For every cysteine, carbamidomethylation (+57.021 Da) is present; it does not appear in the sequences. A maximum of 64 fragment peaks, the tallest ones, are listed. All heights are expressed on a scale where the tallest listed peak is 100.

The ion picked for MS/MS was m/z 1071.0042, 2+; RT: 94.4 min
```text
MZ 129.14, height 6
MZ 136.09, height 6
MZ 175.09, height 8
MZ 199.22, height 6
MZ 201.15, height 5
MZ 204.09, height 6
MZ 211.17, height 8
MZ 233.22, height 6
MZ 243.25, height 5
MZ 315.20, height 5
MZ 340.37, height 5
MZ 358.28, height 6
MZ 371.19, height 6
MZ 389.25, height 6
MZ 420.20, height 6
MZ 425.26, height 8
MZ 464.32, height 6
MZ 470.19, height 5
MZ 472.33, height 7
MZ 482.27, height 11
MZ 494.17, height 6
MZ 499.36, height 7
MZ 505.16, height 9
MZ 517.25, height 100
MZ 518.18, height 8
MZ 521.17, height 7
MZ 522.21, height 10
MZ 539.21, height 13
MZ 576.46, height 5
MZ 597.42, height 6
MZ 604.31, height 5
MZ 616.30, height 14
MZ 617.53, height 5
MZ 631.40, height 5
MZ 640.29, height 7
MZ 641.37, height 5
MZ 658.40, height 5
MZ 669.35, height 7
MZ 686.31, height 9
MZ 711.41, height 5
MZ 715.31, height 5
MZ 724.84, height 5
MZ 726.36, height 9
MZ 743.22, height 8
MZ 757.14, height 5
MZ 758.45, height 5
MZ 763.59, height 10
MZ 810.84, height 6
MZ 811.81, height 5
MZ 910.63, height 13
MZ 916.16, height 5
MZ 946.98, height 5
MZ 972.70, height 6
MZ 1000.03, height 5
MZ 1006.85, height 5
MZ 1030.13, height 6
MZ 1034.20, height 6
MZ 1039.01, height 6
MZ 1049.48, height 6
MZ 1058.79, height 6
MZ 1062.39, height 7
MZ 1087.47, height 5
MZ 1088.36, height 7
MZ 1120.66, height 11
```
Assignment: [Gln->pyro-Glu]-QAAGNGGFGYDPIFFVPSEGK (very strong, 99%)
Modified residues: cyclisation to pyroglutamate on the N-terminus
Molecular formula: C100H137N23O30
Calculated monoisotopic mass: 2139.9902 Da
Measured neutral mass: 2139.994 Da
Order not shown by the fragments: Q1-N5, Y10-D11, P12-I13, S18-E19, G20-K21
Fragment ions:
  204.09 y2
  420.20 y4
  517.25 y5
  616.30 y6
  763.59 y7
  910.63 y8
  1120.66 y10
  425.26 b5
  482.27 b6
  539.21 b7
  686.31 b8
  743.22 b9
  129.14 y1-18
  315.20 y3-18
  499.36 y5-18
  464.32 b6-18
  521.17 b7-18
  522.21 b7-17
  669.35 b8-17
  726.36 b9-17
  658.40 a8
  715.31 a9
  136.09 Y immonium
  518.18 y5 13C

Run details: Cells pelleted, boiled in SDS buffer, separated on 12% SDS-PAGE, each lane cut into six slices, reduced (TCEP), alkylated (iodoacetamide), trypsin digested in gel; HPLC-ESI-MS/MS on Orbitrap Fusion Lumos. Peptides were generated by digestion with trypsin. Source instrument: Orbitrap Fusion Lumos. Fragment masses are of low resolution, good to about 0.5 m/z.